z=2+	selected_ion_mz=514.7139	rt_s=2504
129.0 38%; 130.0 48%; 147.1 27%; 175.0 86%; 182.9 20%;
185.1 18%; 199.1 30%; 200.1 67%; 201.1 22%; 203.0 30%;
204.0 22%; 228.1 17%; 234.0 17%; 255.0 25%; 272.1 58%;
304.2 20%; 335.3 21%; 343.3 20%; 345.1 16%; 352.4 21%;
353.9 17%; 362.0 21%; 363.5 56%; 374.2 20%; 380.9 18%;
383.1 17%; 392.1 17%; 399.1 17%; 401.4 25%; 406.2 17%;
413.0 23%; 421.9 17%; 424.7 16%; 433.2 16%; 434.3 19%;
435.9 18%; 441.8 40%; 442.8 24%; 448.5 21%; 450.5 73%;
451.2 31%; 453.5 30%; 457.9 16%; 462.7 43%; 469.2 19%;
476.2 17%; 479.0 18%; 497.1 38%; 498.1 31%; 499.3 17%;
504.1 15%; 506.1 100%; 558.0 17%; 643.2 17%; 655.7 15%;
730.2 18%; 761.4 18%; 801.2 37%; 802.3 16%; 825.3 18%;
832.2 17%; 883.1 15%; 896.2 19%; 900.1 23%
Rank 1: QESSM[Oxidation]SESK 0.95
Formula: C38H65N11O20S; Bond coverage: 4 of 8; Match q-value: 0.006; Source protein: NK-tumor recognition protein (NKTR, P30414); Organism: Homo sapiens; Residues whose order the peaks leave open: Q1-S3, S4-M5, E7-S8
Fragment assignments: {"506.1": "parent-H2O(2+)", "450.5": "y4", "363.5": "y3", "147.1": "y1", "345.1": "b3"}

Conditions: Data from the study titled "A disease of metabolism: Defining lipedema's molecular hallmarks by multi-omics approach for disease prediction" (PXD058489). Organism of origin: Homo sapiens. Sample details: run type: fraction series; material: subcutaneous adipose tissue; fraction: gel slice 1. Proteins were digested with trypsin. Mass spectrometer: Orbitrap Fusion Lumos. Low-resolution MS/MS; allow 0.5 m/z on fragment masses.